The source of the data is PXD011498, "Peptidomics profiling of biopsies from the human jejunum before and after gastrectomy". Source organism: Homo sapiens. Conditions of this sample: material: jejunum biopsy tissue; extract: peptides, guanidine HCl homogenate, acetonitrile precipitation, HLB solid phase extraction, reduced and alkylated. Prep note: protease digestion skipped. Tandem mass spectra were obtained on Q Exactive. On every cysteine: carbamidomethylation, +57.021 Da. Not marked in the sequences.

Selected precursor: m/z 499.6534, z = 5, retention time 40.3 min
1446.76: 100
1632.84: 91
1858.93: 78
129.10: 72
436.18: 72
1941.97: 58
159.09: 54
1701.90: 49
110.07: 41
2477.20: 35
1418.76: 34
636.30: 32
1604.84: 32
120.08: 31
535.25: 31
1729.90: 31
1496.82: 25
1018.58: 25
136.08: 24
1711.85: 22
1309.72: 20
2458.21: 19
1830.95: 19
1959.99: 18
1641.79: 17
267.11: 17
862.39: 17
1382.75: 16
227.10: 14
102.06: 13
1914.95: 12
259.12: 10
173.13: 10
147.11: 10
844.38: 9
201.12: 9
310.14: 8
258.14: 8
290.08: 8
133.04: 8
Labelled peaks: 147.11 y1+, 436.18 y3+, 535.25 y4+, 636.30 y5+, 862.39 y7+, 267.11 b2+, 1309.72 b10+, 1446.76 b11+, 1632.84 b12+, 1729.90 b13+, 1858.93 b14+, 1959.99 b15+, 129.10 y1-H2O+, 258.14 y2-H2O+, 259.12 y4-H2O++, 310.14 y5-NH3++, 844.38 y7-H2O+, 1018.58 b8-CH4SO+, 1941.97 b15-H2O+, 1418.76 a11+, 1604.84 a12+, 1701.90 a13+, 1830.95 a14+, 173.13 int. TV-CO, 201.12 int. TV, 227.10 int. PE, 290.08 int. CE, 102.06 immonium E, 110.07 immonium H, 133.04 immonium C(cam), 159.09 immonium W
Hits: {"HEWKKLIM[Oxidation]VQHWPETVCEK": "95%"}
Elemental formula: C113H172N30O30S2
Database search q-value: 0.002
Organism: Homo sapiens
Precursor neutral mass: 2493.231 Da